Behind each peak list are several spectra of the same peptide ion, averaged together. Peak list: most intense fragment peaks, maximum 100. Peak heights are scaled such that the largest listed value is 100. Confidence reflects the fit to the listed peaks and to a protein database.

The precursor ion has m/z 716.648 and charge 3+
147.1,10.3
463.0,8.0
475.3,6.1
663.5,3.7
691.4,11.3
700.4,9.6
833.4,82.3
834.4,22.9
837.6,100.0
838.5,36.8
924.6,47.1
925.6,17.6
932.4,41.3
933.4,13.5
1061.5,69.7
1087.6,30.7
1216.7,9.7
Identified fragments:
* 147.1 = y1
* 837.6 = y7
* 924.6 = y8
* 463.0 = y8²⁺
* 1087.6 = y9
* 1216.7 = y10
* 833.4 = b7
* 932.4 = b8
* 1061.5 = b9
* 700.4 = b6-H2O
* 834.4 = b7 isotope
* 838.5 = y7 isotope
* 925.6 = y8 isotope
* 933.4 = b8 isotope
Best hit: KDDDDEDVEYSPFFGIEK (confidence 0.90)
Modified residues: none
Molecular formula: C95H134N20O37
Backbone bonds with an ion: 6 of 17
Order taken from the database: K1-D7, P12-E17

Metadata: The biological source of the sample is Zea mays. Frag. method: HCD. Expect fragment mass errors of up to 0.5 m/z.